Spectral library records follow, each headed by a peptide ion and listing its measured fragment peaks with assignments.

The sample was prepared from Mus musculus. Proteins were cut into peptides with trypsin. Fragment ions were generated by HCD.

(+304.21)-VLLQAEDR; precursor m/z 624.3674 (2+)
peak 120.73 / 2
peak 120.84 / 4
peak 120.96 / 2
peak 121.07 / 1
peak 121.18 / 1
peak 156.09 / 1
peak 158.06 / 1
peak 158.09 / 5 y1-NH3
peak 175.12 / 47 y1
peak 230.17 / 3
peak 232.18 / 2
peak 233.18 / 2
peak 242.15 / 1 int LQ
peak 273.12 / 5 y2-NH3
peak 290.15 / 24 y2
peak 305.21 / 3 cleaved tag
peak 315.73 / 1
peak 355.23 / 1 int LLQ
peak 376.29 / 5 a1
peak 379.76 / 2
peak 384.15 / 2
peak 404.28 / 17 b1
peak 419.19 / 1 y3
peak 473.20 / 2 y4-NH3
peak 490.23 / 2 y4
peak 517.37 / 14 b2
peak 601.26 / 2 y5-NH3
peak 603.36 / 2
peak 615.36 / 3 precursor-H2O(2+)
peak 615.86 / 2 precursor-NH3(2+)
peak 618.28 / 3 y5
peak 630.45 / 12 b3
peak 714.34 / 1 y6-NH3
peak 731.37 / 5 y6
peak 758.51 / 11 b4
peak 829.55 / 8 b5
peak 844.45 / 18 y7
peak 912.48 / 1
peak 913.48 / 3
peak 916.49 / 1
peak 930.60 / 1 a6
peak 943.52 / 4
peak 958.59 / 15 b6
peak 1015.56 / 4
peak 1018.57 / 5
peak 1069.57 / 5
peak 1070.57 / 6
peak 1072.58 / 3
peak 1073.62 / 19 b7
peak 1074.59 / 2
peak 1075.59 / 2
peak 1085.60 / 4
peak 1086.59 / 44
peak 1087.59 / 100
peak 1090.60 / 36
peak 1092.61 / 25
peak 1115.59 / 3
peak 1116.59 / 8
peak 1121.61 / 2
Assignment confidence: 98%

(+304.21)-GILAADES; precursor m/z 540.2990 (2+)
peak 141.07 / 4
peak 143.08 / 6 int AA
peak 157.13 / 1 int LA-CO
peak 159.08 / 4 int AD-CO
peak 171.08 / 1
peak 181.06 / 2
peak 185.06 / 7
peak 185.13 / 2 int LA
peak 186.12 / 1
peak 187.07 / 12 int AD
peak 199.07 / 16
peak 217.08 / 44 y2-H2O
peak 227.07 / 2 int DE-H2O
peak 230.17 / 2
peak 235.09 / 5 y2
peak 245.08 / 35 int DE
peak 258.11 / 16 int AAD
peak 270.11 / 1
peak 271.06 / 1
peak 272.09 / 2
peak 294.71 / 6
peak 296.09 / 2
peak 298.10 / 2 int ADE-H2O
peak 305.21 / 1 cleaved tag
peak 314.10 / 5
peak 316.11 / 6 int ADE
peak 330.22 / 18
peak 332.11 / 12 y3-H2O
peak 350.12 / 2 y3
peak 362.24 / 8 b1
peak 365.74 / 3
peak 367.12 / 2
peak 371.19 / 4 int LAAD
peak 385.14 / 3
peak 387.15 / 2 int AADE
peak 403.15 / 4 y4-H2O
peak 421.16 / 1 y4
peak 447.32 / 7 a2
peak 451.32 / 3
peak 474.18 / 2 y5-H2O
peak 475.32 / 48 b2
peak 522.29 / 1
peak 526.77 / 14
peak 531.29 / 3 precursor-H2O(2+)
peak 560.41 / 4 a3
peak 587.40 / 1
peak 588.40 / 100 b3
peak 631.45 / 3 a4
peak 659.44 / 92 b4
peak 702.48 / 3 a5
peak 730.48 / 43 b5
peak 845.50 / 65 b6
peak 974.55 / 2 b7
Assignment confidence: 99%

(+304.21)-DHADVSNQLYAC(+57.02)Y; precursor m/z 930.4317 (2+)
peak 136.08 / 7 immonium Y
peak 175.12 / 1
peak 182.08 / 2 y1
peak 202.08 / 2 int SN
peak 204.08 / 2 int AC(+57.02)-CO
peak 207.11 / 1 int YA-CO
peak 214.15 / 1 int QL-CO
peak 215.05 / 4
peak 232.08 / 10 int AC(+57.02)
peak 235.11 / 1 int YA
peak 242.15 / 1 int QL
peak 243.11 / 3 int NQ
peak 249.16 / 2 int LY-CO
peak 252.07 / 1
peak 265.16 / 1
peak 277.15 / 2 int LY
peak 279.08 / 3
peak 279.15 / 4
peak 280.06 / 3
peak 296.11 / 3
peak 314.67 / 2
peak 324.10 / 7 y2-H2O
peak 325.09 / 4
peak 330.14 / 4 int SNQ
peak 342.11 / 21 y2
peak 356.19 / 2 int NQL
peak 363.18 / 1
peak 372.19 / 24
peak 395.14 / 5 y3-H2O
peak 407.72 / 6
peak 413.15 / 3 y3
peak 420.24 / 9 b1
peak 421.72 / 14
peak 443.22 / 1 int SNQL
peak 456.23 / 7 b6-H2O(2+)
peak 465.24 / 8 b6(2+)
peak 508.26 / 2
peak 513.25 / 12 b7-H2O(2+)
peak 513.75 / 2 b7-NH3(2+)
peak 521.77 / 3
peak 522.26 / 20 b7(2+)
peak 529.31 / 2 a2
peak 530.77 / 34
peak 557.30 / 8 b2
peak 563.28 / 1
peak 563.78 / 2
peak 568.77 / 3
peak 572.29 / 10
peak 576.21 / 2 y4
peak 577.28 / 7 b8-H2O(2+)
peak 577.77 / 16 b8-NH3(2+)
peak 585.79 / 2
peak 586.29 / 100 b8(2+)
peak 600.34 / 2 a3
peak 611.31 / 1
peak 611.80 / 1
peak 620.32 / 10
peak 625.31 / 1
peak 628.34 / 8 b3
peak 633.82 / 5 b9-H2O(2+)
peak 634.32 / 10 b9-NH3(2+)
peak 642.33 / 1
peak 642.83 / 44 b9(2+)
peak 645.36 / 1
peak 656.37 / 2
peak 701.85 / 2
peak 710.36 / 4
peak 715.35 / 1 b10-H2O(2+)
peak 715.85 / 3 b10-NH3(2+)
peak 724.36 / 10 b10(2+)
peak 742.36 / 1
peak 743.36 / 24 b4
peak 751.37 / 2 b11-NH3(2+)
peak 752.33 / 1
peak 759.88 / 5 b11(2+)
peak 814.44 / 2 a5
peak 842.43 / 19 b5
peak 911.45 / 4 b6-H2O
peak 946.49 / 2
peak 1015.52 / 1 a7
peak 1025.50 / 2 b7-H2O
peak 1043.51 / 13 b7
peak 1060.53 / 4
peak 1143.57 / 3 a8
peak 1153.55 / 2 b8-H2O
peak 1154.54 / 1 b8-NH3
peak 1171.57 / 17 b8
peak 1239.63 / 1
peak 1256.66 / 4 a9
peak 1266.64 / 1 b9-H2O
peak 1267.62 / 2 b9-NH3
peak 1284.65 / 14 b9
peak 1419.72 / 3 a10
peak 1430.69 / 2 b10-NH3
peak 1447.72 / 8 b10
peak 1518.75 / 5 b11
peak 1831.86 / 1
Assignment confidence: 99%

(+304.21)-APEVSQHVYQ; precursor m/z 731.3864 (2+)
peak 136.08 / 3 immonium Y
peak 145.34 / 2
peak 147.08 / 4 y1
peak 166.19 / 2
peak 166.26 / 2
peak 209.14 / 9 int HV-CO
peak 216.10 / 3 int SQ
peak 221.10 / 4
peak 221.48 / 2
peak 227.10 / 3 int PE
peak 235.14 / 3 int VY-CO
peak 237.13 / 9 int HV
peak 239.80 / 2
peak 247.09 / 2
peak 263.14 / 3 int VY
peak 266.12 / 2 int QH
peak 277.77 / 2
peak 301.68 / 2
peak 305.21 / 3 cleaved tag
peak 310.14 / 6 y2
peak 344.66 / 2
peak 348.26 / 3 a1
peak 353.16 / 2 int SQH
peak 354.28 / 2
peak 365.19 / 4 int QHV
peak 376.25 / 28 b1
peak 385.72 / 5
peak 387.98 / 2
peak 390.48 / 2
peak 395.19 / 2
peak 400.20 / 2 int HVY
peak 451.32 / 8
peak 452.23 / 4 int VSQH
peak 459.14 / 2
peak 475.68 / 2
peak 505.29 / 8
peak 513.29 / 20
peak 518.28 / 3 b7-H2O(2+)
peak 518.77 / 5 b7-NH3(2+)
peak 527.29 / 74 b7(2+)
peak 546.27 / 9 y4
peak 562.82 / 9
peak 564.40 / 4
peak 567.81 / 2 b8-H2O(2+)
peak 568.31 / 3 b8-NH3(2+)
peak 576.82 / 46 b8(2+)
peak 602.35 / 28 b3
peak 644.35 / 4
peak 649.35 / 3 b9-H2O(2+)
peak 658.35 / 13 b9(2+)
peak 673.42 / 4 a4
peak 678.33 / 3
peak 678.37 / 5
peak 701.41 / 21 b4
peak 717.91 / 3
peak 722.38 / 3 precursor-H2O(2+)
peak 722.87 / 6 precursor-NH3(2+)
peak 770.43 / 9 b5-H2O
peak 777.39 / 3
peak 788.45 / 14 b5
peak 805.47 / 8
peak 888.51 / 7 a6
peak 898.50 / 22 b6-H2O
peak 916.51 / 100 b6
peak 938.39 / 3
peak 979.48 / 4
peak 993.50 / 3
peak 1052.43 / 3
peak 1053.56 / 6 b7
peak 1054.42 / 2
peak 1086.51 / 9 y9
peak 1203.80 / 2
peak 1300.63 / 5
peak 1301.64 / 8
peak 1303.67 / 2
peak 1304.64 / 4
peak 1307.65 / 3
Assignment confidence: 99%

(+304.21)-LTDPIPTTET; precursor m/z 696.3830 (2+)
peak 120.07 / 1 y1
peak 120.08 / 2
peak 136.08 / 4
peak 167.08 / 1
peak 171.11 / 6 int PT-CO
peak 175.12 / 4
peak 181.10 / 8 int PT-H2O
peak 183.15 / 2
peak 185.09 / 4 int DP-CO
peak 195.08 / 1
peak 199.11 / 9 int PT
peak 203.10 / 6 int TT
peak 213.09 / 8 int DP
peak 226.12 / 2
peak 227.07 / 1
peak 230.17 / 2
peak 231.10 / 23 y2-H2O
peak 238.12 / 2
peak 244.09 / 1
peak 249.11 / 2 y2
peak 256.13 / 1
peak 264.13 / 9
peak 271.09 / 1
peak 276.10 / 1
peak 282.14 / 17 int PTT-H2O
peak 289.10 / 2
peak 300.16 / 5 int PTT
peak 304.10 / 2
peak 305.21 / 4 cleaved tag
peak 314.13 / 4 int TDP
peak 324.12 / 1
peak 332.14 / 12 y3-H2O
peak 350.16 / 5 y3
peak 366.22 / 3
peak 383.19 / 3
peak 385.17 / 2
peak 390.30 / 2 a1
peak 393.18 / 3
peak 401.20 / 4
peak 411.19 / 9
peak 415.18 / 1
peak 418.30 / 12 b1
peak 429.20 / 16 int PTTE
peak 433.19 / 1 y4-H2O
peak 443.18 / 1
peak 451.20 / 1 y4
peak 451.32 / 12
peak 486.22 / 1
peak 486.26 / 1
peak 494.23 / 2
peak 500.28 / 3
peak 501.34 / 1 b2-H2O
peak 512.24 / 3
peak 519.35 / 7 b2
peak 530.25 / 8 y5-H2O
peak 547.34 / 1
peak 548.26 / 29 y5
peak 564.41 / 1
peak 566.21 / 1
peak 567.21 / 2
peak 607.41 / 1
peak 616.36 / 4 b3-H2O
peak 628.34 / 2
peak 630.28 / 1
peak 633.37 / 1
peak 634.37 / 56 b3
peak 643.45 / 1
peak 648.39 / 1
peak 659.34 / 1
peak 671.30 / 2
peak 673.33 / 2
peak 678.39 / 1
peak 679.43 / 2
peak 680.29 / 1
peak 687.44 / 2
peak 713.42 / 1 b4-H2O
peak 730.39 / 2
peak 731.43 / 22 b4
peak 741.43 / 2
peak 816.52 / 31 a5
peak 826.50 / 1 b5-H2O
peak 843.47 / 2
peak 844.51 / 100 b5
peak 863.49 / 1
peak 878.48 / 1
peak 879.49 / 2
peak 956.56 / 2
peak 957.56 / 5
peak 1024.60 / 1 b7-H2O
peak 1042.61 / 4 b7
peak 1125.65 / 1 b8-H2O
peak 1143.66 / 1 b8
peak 1207.60 / 2
peak 1208.60 / 2
Assignment confidence: 99%

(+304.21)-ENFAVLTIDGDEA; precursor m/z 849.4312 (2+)
peak 120.08 / 22 immonium F
peak 136.08 / 10
peak 155.08 / 7
peak 158.09 / 5
peak 162.76 / 3
peak 173.06 / 6 int DG
peak 174.16 / 6
peak 175.12 / 18
peak 185.09 / 7
peak 187.07 / 4
peak 187.14 / 15 int LT-CO
peak 197.13 / 7 int LT-H2O
peak 201.09 / 18 y2-H2O
peak 213.14 / 4
peak 215.14 / 17 int LT
peak 217.08 / 9 int DE-CO
peak 229.12 / 5 int ID
peak 236.30 / 3
peak 245.08 / 10 int DE
peak 246.16 / 4
peak 256.13 / 11
peak 262.15 / 6
peak 288.08 / 10 int DGD
peak 288.20 / 5
peak 296.20 / 7
peak 305.21 / 6 cleaved tag
peak 313.15 / 4
peak 319.26 / 5
peak 321.21 / 13
peak 330.17 / 4 int TID
peak 348.19 / 4
peak 356.24 / 3
peak 373.13 / 4 y4-H2O
peak 383.71 / 21
peak 385.17 / 5
peak 401.17 / 4 int IDGD
peak 417.13 / 11 int DGDE
peak 423.86 / 3
peak 425.17 / 3
peak 433.24 / 8
peak 434.26 / 7 b1
peak 451.32 / 41
peak 456.21 / 5
peak 476.33 / 4
peak 502.22 / 6
peak 531.30 / 5
peak 548.30 / 15 b2
peak 564.40 / 7
peak 570.84 / 4
peak 580.36 / 11
peak 585.32 / 4
peak 667.37 / 7 a3
peak 695.37 / 32 b3
peak 738.41 / 4 a4
peak 754.43 / 7
peak 766.41 / 100 b4
peak 837.48 / 8 a5
peak 865.47 / 94 b5
peak 885.48 / 4
peak 978.56 / 40 b6
peak 1061.59 / 30 b7-H2O
peak 1079.61 / 13 b7
peak 1174.68 / 6 b8-H2O
peak 1307.72 / 6 b9
peak 1538.08 / 5
Assignment confidence: 99%